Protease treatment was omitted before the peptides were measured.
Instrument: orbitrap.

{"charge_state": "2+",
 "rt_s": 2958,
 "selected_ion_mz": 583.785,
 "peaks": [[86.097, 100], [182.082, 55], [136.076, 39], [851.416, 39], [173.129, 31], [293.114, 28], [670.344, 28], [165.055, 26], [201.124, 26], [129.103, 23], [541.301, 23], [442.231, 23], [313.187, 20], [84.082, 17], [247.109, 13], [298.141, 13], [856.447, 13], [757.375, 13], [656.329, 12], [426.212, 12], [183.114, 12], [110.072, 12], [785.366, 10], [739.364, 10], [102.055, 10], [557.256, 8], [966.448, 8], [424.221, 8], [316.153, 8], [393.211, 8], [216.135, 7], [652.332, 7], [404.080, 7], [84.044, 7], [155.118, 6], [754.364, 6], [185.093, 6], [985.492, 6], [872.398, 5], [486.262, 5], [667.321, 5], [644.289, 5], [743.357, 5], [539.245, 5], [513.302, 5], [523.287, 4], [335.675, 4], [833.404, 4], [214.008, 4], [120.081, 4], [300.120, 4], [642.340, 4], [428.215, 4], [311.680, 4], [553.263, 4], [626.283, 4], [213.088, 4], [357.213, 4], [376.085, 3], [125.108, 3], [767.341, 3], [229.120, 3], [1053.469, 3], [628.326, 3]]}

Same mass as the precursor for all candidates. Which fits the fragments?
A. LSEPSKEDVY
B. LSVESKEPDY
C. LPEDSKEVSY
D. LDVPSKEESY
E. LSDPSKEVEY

Candidate E: LSDPSKEVEY. The matched b and y ions number 6 for A, 5 for B, 5 for C, 4 for D and 14 for E.

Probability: 0.99
Annotation:
- 84.044: immonium E-18
- 84.082: immonium K-17
- 86.097: immonium L/I
- 102.055: immonium E
- 136.076: immonium Y
- 173.129: a2
- 182.082: y1
- 183.114: b2-18
- 185.093: internal PS
- 201.124: b2
- 213.088: internal DP
- 216.135: internal SK
- 229.120: internal EV
- 293.114: y2-18
- 298.141: b3-18
- 300.120: internal SDP
- 313.187: internal PSK
- 316.153: b3
- 357.213: internal KEV
- 426.212: y7^2+
- 428.215: internal DPSK
- 442.231: internal PSKE
- 539.245: y4
- 541.301: internal PSKEV
- 628.326: b6
- 667.321: y5
- 670.344: internal PSKEVE
- 739.364: b7-18
- 754.364: y6
- 757.375: b7
- 833.404: y7-18
- 851.416: y7
- 856.447: b8
- 966.448: y8
- 985.492: b9
- 1053.469: y9